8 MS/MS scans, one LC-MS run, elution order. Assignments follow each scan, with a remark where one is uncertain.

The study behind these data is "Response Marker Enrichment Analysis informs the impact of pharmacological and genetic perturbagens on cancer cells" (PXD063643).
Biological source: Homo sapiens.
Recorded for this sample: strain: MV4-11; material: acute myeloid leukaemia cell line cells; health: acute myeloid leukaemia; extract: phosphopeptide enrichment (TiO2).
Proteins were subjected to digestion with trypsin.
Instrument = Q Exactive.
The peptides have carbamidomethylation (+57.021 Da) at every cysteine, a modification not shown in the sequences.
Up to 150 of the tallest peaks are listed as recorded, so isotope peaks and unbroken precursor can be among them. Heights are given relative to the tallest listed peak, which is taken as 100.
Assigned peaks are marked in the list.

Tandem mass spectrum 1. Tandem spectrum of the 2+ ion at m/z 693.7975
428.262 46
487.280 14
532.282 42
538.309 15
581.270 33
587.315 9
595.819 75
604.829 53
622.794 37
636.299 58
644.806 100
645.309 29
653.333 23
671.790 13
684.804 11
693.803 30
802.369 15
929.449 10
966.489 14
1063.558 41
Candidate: no reliable match

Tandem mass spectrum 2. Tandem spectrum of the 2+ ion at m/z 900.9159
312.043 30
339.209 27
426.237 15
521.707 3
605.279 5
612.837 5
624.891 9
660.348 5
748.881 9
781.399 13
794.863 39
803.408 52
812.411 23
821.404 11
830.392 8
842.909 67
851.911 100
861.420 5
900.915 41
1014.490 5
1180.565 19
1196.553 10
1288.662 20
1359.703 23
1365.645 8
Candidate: no confident match

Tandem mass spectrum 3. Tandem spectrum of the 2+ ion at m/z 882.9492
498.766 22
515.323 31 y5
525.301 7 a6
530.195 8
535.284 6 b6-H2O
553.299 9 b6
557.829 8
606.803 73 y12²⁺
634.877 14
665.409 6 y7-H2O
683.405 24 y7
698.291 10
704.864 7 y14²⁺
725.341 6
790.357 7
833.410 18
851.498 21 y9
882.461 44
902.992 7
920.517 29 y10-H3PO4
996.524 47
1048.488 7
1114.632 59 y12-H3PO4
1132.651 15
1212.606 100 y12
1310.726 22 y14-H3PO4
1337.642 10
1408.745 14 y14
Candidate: APSTPVPPS[+79.9663]PAPAPGLTK
Probability: 0.90
Alternatives: none close
Order not shown by the fragments: A1-T4, P5-V6, P7-S9, P10-A11, P12-A13, P14-K18

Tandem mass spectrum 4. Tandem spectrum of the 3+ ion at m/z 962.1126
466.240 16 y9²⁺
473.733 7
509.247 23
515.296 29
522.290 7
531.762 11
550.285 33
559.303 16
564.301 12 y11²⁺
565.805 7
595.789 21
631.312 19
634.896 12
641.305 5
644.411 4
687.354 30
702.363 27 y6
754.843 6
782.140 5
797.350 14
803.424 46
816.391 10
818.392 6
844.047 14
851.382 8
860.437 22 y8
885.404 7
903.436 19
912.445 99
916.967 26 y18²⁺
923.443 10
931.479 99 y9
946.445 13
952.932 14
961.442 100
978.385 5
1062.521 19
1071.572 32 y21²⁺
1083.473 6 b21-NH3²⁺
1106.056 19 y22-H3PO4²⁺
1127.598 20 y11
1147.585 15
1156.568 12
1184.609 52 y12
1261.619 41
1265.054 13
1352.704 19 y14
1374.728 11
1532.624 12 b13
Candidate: SEEETS[+79.9663]PLVTHQNPAGPVASAPELESK
Probability: 0.70
Alternatives: S[+79.9663]EEETSPLVTHQNPAGPVASAPELESK (prob. 0.10); SEEET[+79.9663]SPLVTHQNPAGPVASAPELESK (prob. 0.05)

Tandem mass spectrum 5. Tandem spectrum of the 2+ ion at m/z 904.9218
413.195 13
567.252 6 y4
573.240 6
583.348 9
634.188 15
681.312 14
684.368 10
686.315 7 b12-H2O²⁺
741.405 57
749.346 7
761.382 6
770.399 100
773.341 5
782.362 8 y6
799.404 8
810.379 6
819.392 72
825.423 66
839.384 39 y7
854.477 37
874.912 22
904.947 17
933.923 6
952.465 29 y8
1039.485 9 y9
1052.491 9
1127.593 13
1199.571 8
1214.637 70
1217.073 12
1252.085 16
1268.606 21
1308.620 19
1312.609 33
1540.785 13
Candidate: DLVFKS[+79.9663]SLGSQM[+15.9949]LCK
Probability: 0.75
Alternatives: DLVFKSS[+79.9663]LGSQM[+15.9949]LCK (prob. 0.15)

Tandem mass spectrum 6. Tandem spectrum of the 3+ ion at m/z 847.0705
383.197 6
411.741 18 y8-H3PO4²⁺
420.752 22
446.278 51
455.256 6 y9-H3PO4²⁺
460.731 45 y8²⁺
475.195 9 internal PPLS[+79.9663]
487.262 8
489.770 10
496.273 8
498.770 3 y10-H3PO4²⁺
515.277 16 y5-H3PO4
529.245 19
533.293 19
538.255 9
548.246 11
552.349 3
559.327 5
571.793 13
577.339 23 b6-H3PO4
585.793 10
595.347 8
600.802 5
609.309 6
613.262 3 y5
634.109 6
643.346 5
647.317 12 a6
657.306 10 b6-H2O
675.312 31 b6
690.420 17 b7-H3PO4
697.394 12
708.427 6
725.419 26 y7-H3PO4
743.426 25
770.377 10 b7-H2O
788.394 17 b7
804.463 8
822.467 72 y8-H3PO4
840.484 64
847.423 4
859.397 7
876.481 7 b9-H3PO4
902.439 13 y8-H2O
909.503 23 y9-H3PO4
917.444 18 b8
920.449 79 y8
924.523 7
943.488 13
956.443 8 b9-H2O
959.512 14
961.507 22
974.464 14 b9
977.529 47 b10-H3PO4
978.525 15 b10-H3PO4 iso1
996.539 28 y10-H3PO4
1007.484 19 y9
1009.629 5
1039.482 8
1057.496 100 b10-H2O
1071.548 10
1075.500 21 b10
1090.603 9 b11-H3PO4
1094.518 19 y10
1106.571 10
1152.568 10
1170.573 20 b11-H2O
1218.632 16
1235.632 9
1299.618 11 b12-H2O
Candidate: T[+79.9663]PSPLVLEGTIEQSSPPLS[+79.9663]PTTK
Probability: 0.45
Alternatives: TPS[+79.9663]PLVLEGTIEQSSPPLS[+79.9663]PTTK (prob. 0.35); T[+79.9663]PSPLVLEGTIEQSSPPLSPT[+79.9663]TK (prob. 0.05); TPS[+79.9663]PLVLEGTIEQSSPPLSPT[+79.9663]TK (prob. 0.05)

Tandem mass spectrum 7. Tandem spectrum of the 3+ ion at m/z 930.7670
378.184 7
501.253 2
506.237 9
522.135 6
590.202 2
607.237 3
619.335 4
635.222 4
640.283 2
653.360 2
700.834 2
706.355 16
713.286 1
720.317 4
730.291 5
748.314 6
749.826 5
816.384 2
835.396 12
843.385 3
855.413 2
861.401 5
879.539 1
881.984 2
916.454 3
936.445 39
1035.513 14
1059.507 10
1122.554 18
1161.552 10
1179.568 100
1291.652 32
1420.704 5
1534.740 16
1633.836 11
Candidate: no peptide assigned

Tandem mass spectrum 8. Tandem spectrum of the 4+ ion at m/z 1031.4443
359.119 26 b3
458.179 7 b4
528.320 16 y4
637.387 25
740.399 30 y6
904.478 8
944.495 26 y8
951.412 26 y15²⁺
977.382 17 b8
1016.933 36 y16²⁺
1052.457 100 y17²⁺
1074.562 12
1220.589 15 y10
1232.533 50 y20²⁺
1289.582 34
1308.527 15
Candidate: DNEVDFQEYCVFLSCIAMMCNEFFEGFPDKQPR
Probability: 0.90
Alternatives: none close
Order not shown by the fragments: D1-E3, D5-E8, Y9-L13, S14-I16, M19-F23, F24-E25, G26-F27, P28-D29, K30-R33